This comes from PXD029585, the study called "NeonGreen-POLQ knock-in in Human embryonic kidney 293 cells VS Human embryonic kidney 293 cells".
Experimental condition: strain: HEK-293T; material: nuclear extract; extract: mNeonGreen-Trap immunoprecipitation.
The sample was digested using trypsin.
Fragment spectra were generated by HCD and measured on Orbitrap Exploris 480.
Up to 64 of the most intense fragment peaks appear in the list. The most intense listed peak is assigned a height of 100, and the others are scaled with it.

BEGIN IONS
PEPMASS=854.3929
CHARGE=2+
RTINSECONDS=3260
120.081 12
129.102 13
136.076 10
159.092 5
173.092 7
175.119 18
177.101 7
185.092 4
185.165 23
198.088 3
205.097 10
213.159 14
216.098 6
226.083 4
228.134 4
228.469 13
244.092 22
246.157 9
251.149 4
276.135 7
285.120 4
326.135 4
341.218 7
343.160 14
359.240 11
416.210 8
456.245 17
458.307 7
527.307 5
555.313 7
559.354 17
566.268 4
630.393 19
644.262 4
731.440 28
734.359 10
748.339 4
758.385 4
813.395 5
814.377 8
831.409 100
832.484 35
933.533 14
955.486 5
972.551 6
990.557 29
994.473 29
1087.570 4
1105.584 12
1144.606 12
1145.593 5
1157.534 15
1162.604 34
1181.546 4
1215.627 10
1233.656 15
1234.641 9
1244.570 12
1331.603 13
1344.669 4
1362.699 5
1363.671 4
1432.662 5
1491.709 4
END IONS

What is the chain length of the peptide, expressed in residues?
The peptide has 17 residues.

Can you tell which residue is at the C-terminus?
Residue: arginine (R).

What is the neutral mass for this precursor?
First m/z − 1.00728, then × 2: 1706.771 Da.

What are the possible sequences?
GFATSSYYPPAGGGYGR, firm

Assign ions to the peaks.
120.081 immonium F
136.076 immonium Y
175.119 y1
177.101 a2
205.097 b2
276.135 b3
416.210 y9++
566.268 y6
734.359 y8
814.377 y9-NH3
831.409 y9
994.473 y10
1157.534 y11
1244.570 y12
1331.603 y13
1432.662 y14

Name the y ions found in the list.
y1, y6, y8, y9, y10, y11, y12, y13 and y14.

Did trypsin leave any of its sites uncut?
None.

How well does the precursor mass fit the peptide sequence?
The theoretical value, m/z 854.3917, yields a relative error of +1.4 ppm.

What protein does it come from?
Homeobox protein Hox-B6 (HOXB6, P17509), residues 52 to 68.